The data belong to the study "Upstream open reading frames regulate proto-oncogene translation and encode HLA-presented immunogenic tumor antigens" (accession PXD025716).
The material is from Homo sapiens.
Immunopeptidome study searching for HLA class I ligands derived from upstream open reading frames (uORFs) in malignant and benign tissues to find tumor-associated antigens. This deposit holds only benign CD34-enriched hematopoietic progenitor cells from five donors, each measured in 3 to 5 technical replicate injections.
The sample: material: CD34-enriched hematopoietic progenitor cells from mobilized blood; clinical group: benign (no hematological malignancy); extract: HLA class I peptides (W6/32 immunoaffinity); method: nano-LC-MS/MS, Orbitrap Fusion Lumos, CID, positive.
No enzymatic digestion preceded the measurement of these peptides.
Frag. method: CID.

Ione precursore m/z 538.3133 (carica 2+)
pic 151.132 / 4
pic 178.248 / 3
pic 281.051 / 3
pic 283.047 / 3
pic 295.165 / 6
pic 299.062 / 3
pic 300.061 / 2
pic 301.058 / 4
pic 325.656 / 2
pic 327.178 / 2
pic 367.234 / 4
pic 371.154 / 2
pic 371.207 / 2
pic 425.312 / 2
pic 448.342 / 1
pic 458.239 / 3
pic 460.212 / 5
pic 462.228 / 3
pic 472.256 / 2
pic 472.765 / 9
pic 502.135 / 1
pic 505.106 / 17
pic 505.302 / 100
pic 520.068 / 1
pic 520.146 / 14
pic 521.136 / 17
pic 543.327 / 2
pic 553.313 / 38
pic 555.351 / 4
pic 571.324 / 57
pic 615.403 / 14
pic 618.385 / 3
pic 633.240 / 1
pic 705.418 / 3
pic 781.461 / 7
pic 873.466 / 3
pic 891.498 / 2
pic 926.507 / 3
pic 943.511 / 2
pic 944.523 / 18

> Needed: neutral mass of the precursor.
The expression (m/z − 1.00728) × 2 evaluates to 1074.612 Da.

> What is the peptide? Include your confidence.
ALWSLPLYL
Confidence: 0.99

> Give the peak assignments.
{"y4": 505.302, "b5": 571.324, "b5-18": 553.313, "b8": 944.523, "b7": 781.461, "y2": 295.165, "y5": 618.385, "b8-18": 926.507, "y6": 705.418, "b4": 458.239, "a5": 543.327, "b3": 371.207, "y7": 891.498}

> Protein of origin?
Fanconi anemia group G protein (FANCG, O15287), residues 585 to 593.

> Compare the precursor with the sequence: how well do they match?
m/z calculated: 538.3130. Resulting error: +0.6 ppm.